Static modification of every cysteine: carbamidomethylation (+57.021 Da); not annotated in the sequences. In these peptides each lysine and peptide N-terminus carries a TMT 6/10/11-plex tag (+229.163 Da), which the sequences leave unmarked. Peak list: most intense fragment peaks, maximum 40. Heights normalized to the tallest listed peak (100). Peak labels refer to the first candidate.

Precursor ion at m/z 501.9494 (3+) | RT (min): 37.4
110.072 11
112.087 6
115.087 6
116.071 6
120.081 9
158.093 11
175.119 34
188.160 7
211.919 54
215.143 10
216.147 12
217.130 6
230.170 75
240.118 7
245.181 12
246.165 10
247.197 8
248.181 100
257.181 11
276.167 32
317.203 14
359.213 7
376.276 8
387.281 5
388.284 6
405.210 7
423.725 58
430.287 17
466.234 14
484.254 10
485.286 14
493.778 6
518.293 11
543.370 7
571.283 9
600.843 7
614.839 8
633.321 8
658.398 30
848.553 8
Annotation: 175.119 = y1 +R, 276.167 = y2 +T, 405.210 = y3 +E, 518.293 = y4 +I, 633.321 = y5 +D, 423.725 = y7++ +GR, 317.203 = b1 +S, 430.287 = b2 +L, 543.370 = b3 +L, 658.398 = b4 +D, 493.778 = b7++ +GRD, 614.839 = b9++ +IE, 158.093 = y1-NH3, 112.087 = imm. R-NH3, 230.170 = intact tag
Best hit: SLLDGRDIETR - 99%
Modified residues: only the fixed ones | Chemical formula: C60[13C]4H111N18[15N]O22 | Precursor mass error: +0.5 ppm | Bond coverage: 9 of 10 | Precursor neutral mass: 1502.826 Da | Order not shown by the fragments: G5-R6

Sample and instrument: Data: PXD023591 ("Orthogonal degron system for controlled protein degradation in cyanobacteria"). Sampled organism(s): Synechococcus elongatus PCC 7942 = FACHB-805. Conditions of this sample: strain: PCC 7942; method: TMT labelling, nanoLC-MS/MS Q Exactive HF-X, HCD DDA; mixed conditions: uninduced, 2 h induced, 4 h induced degron system (3 replicates each). Proteins were digested with trypsin.